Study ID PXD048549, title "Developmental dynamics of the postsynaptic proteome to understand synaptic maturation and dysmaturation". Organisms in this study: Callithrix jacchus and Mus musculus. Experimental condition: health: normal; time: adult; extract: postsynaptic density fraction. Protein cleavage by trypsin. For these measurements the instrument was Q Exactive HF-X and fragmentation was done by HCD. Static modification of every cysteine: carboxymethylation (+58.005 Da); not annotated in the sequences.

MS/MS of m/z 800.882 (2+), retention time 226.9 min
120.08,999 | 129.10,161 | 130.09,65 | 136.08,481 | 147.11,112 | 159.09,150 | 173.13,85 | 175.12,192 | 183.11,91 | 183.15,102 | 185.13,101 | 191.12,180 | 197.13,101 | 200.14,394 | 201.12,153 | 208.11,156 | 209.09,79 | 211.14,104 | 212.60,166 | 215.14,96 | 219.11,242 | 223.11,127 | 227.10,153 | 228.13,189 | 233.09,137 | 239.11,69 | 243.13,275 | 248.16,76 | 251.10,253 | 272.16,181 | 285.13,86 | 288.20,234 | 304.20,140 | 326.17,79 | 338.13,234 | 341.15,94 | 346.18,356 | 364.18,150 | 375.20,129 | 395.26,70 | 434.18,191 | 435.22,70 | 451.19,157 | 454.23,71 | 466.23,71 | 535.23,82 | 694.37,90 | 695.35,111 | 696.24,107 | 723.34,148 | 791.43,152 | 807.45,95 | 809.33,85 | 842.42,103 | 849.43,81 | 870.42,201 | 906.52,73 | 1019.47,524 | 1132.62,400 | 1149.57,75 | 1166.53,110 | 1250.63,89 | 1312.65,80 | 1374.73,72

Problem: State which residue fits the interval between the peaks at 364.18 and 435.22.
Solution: For a gap of 71.04, the match is alanine (A), with residue mass 71.04.

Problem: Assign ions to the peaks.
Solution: immonium F 120.08; immonium Y 136.08; a2 223.11; b2-H2O 233.09; b2 251.10; int(SIA) 272.16; b3-H2O 346.18; b3 364.18; y3 434.18; b4 435.22; y4 535.23; y5 696.24; int(PLLCTH) 723.34; y6 809.33; y8 1019.47; b10-H2O 1149.57; y9 1166.53

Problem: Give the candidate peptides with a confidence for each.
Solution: YSIAFPLLCTHFM (secure, 99%)

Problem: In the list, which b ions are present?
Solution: b2, b3 and b4.

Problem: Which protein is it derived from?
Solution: Nck-associated protein 1 (Nckap1, P28660, Mus musculus), residues 565 to 577; the same sequence is also encoded elsewhere (other genes: 1).

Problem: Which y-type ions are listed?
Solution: y3, y4, y5, y6, y8 and y9.